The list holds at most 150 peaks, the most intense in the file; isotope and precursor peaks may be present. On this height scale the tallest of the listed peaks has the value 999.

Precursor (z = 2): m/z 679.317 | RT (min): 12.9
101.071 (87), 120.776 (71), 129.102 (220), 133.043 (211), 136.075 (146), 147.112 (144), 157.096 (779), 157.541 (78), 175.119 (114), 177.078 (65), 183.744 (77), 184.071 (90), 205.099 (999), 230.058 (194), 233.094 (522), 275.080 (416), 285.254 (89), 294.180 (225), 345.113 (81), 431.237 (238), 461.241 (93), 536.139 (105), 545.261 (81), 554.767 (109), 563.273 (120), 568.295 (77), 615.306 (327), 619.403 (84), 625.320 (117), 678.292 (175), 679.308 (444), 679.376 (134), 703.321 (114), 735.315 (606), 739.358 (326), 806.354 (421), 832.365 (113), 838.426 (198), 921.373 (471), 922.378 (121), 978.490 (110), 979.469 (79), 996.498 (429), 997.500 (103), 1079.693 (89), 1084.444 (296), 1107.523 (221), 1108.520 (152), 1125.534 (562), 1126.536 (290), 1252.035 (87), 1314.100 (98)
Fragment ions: [(147.112, "y1 +K"), (294.180, "y2 +F"), (431.237, "y3 +H"), (568.295, "y4 +H"), (625.320, "y5 +G"), (739.358, "y6 +N"), (838.426, "y7 +V"), (996.498, "y9 +GT"), (1125.534, "y10 +E"), (563.273, "y10++"), (233.094, "b2 +TM"), (129.102, "y1-H2O"), (978.490, "y9-H2O"), (979.469, "y9-NH3"), (1107.523, "y10-H2O"), (205.099, "a2"), (997.500, "y9 isotope"), (1108.520, "y10-H2O isotope"), (1126.536, "y10 isotope")]
Best match: TMEGTVNGHHFK 99%
Bond coverage: 9 of 11; Specificity: one end was not made by the enzyme

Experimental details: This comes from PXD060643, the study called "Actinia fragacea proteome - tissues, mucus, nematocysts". Material from Actinia fragacea was analysed. Conditions of this sample: extract: SDT buffer protein extract, trypsin digest. Peptides were produced with trypsin as the protease. Instrument | Q Exactive HF.